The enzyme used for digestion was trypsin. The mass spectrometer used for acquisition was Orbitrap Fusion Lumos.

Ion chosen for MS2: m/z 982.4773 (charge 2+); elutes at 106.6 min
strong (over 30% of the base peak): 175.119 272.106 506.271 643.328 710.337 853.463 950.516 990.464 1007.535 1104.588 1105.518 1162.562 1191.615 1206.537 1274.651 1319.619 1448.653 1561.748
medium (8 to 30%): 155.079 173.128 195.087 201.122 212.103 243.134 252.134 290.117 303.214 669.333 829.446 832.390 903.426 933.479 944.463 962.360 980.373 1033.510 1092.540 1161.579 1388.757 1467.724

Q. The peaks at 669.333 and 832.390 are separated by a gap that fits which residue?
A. They sit 163.057 apart, and that matches tyrosine (Y) (residue mass 163.063).

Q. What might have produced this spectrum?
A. MASILELTDSAYYPSFR
Reliability: 99%

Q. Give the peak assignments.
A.
1206.54	y10
990.46	y8
1448.65	y12
1319.62	y11
1561.75	y13
506.27	y4
175.12	y1
272.11	b3-H2O
669.33	y5
290.12	b3
832.39	y6
903.43	y7

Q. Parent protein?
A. Uncharacterized protein (g.22145, A0A1B6GCI3, Cuerna arida), residues 262 to 278.